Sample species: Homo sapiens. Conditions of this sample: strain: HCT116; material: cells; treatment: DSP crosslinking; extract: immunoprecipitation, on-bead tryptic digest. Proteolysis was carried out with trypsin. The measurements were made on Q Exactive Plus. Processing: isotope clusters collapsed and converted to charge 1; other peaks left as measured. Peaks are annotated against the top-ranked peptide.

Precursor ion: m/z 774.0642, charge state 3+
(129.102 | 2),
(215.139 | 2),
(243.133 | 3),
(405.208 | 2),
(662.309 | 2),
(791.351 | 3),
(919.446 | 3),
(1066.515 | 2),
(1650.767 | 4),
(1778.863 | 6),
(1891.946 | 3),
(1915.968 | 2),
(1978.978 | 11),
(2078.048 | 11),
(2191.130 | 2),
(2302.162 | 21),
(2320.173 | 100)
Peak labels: {"a2": 215.139, "b2": 243.133, "y3": 405.208, "y6": 662.309, "y7": 791.351, "y8": 919.446, "y9": 1066.515, "y14": 1650.767, "y15": 1778.863, "y16": 1891.946, "b17": 1915.968, "y17": 1978.978, "y18": 2078.048, "y19": 2191.130, "parent": 2320.173}
Shortlist:
#1 ELVSLKQEQQAFKEAADTER (prob. 0.99)
Formula: C99H162N28O36 | Error: +0.1 ppm | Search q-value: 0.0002 | Protein match: Cytoskeleton-associated protein 4 (CKAP4, Q07065) | Protein positions: 327-346 | Species: Homo sapiens | Precursor neutral mass: 2319.171 Da | Stretches of unproven order: Q7-A11, A15-D17, T18-R20